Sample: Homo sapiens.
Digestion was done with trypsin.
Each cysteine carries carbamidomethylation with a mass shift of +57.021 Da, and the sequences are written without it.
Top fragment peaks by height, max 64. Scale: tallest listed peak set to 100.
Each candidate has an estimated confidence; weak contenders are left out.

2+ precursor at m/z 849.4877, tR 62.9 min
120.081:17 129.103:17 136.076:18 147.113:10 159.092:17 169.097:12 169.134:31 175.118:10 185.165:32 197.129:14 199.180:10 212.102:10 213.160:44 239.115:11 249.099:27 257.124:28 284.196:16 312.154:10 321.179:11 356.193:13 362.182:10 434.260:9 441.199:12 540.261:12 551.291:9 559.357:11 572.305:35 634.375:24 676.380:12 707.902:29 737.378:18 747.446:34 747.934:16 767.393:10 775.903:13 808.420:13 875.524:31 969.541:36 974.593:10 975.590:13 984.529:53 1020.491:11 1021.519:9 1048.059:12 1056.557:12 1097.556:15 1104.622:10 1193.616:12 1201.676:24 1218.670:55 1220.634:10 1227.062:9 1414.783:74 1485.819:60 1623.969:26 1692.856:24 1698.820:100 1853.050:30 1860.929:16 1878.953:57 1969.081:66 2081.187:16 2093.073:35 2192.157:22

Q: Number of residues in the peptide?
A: It has 16 residues.

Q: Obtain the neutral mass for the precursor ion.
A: By the relation M = (m/z − 1.00728) × 2, M is 1696.961 Da.

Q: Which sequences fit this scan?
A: VIAPVDEVQISILSSK (confidence 0.99)

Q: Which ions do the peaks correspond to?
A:
y1-H2O 129.103
y1 147.113
a2 185.165
b2 213.160
b3 284.196
PVD internal 312.154
y3 321.179
y4 434.260
PVDE internal 441.199
y6 634.375
y13²⁺ 707.902
y8 875.524
y9 974.593
y11 1218.670
y13 1414.783
y14 1485.819

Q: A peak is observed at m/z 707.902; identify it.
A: That peak, m/z 707.902, is y13²⁺: the last 13 residues (PVDEVQISILSSK), charge 2+.

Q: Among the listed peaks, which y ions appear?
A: y1, y3, y4, y6, y8, y9, y11, y13 and y14.

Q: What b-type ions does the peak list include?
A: b2 and b3.